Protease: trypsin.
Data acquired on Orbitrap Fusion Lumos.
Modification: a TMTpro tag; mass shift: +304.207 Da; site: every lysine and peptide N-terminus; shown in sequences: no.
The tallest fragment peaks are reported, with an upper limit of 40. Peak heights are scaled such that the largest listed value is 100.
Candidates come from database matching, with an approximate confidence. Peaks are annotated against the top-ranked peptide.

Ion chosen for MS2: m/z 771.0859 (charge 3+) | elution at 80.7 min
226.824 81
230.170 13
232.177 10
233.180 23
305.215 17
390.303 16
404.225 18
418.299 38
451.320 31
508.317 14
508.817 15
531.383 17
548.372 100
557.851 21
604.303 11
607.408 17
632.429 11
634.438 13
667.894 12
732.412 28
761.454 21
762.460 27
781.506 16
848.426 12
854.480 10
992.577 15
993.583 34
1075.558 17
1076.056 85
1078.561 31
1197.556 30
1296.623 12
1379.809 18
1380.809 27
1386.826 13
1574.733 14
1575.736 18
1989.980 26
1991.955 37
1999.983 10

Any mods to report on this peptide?
None.

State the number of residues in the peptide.
Residue count: 14.

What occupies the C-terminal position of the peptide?
Arginine (R).

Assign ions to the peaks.
1197.556 (y10), 732.412 (b7^2), 557.851 (b4^2), 404.225 (y3), 1575.736 (y13 13C), 305.215 (intact tag), 508.817 (b3^2 13C), 1574.733 (y13), 508.317 (b3^2), 848.426 (y7), 667.894 (b6^2), 1296.623 (y11), 604.303 (y5), 854.480 (b9^2)

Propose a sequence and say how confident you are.
KFMVGYEMLAETQR
Reliability: 99%